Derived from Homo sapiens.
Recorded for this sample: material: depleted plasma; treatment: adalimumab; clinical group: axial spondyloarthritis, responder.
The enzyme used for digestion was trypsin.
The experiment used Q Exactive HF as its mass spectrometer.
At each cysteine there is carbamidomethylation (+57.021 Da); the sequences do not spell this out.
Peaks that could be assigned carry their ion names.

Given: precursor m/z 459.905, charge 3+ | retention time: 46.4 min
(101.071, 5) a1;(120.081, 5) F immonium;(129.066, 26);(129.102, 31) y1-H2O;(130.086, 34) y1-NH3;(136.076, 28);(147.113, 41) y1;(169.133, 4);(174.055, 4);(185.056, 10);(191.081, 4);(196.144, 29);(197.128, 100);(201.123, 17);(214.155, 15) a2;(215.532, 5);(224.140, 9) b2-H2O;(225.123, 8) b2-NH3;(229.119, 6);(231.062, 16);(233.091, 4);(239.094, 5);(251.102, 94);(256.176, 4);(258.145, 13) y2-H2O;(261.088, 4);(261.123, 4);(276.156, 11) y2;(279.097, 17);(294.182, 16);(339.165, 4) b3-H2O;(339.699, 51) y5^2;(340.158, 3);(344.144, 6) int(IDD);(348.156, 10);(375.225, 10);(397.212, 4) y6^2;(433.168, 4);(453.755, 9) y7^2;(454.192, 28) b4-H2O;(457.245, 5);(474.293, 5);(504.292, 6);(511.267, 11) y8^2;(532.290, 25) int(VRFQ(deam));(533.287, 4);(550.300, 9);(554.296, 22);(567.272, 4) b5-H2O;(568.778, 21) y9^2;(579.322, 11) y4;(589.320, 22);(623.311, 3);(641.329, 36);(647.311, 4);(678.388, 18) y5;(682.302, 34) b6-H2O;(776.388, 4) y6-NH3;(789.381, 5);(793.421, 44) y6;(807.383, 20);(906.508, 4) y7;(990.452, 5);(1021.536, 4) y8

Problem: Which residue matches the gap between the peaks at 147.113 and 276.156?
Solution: The match is glutamine (Q) with deamidation: gap 129.043, residue mass 129.043.

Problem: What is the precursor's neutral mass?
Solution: With 1.00728 as the proton mass, (m/z − 1.00728) × 3 = 1376.693 Da.

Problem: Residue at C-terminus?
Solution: K = lysine.

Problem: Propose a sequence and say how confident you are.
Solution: QIDDIDVRFQ(deam)K
How sure: 99%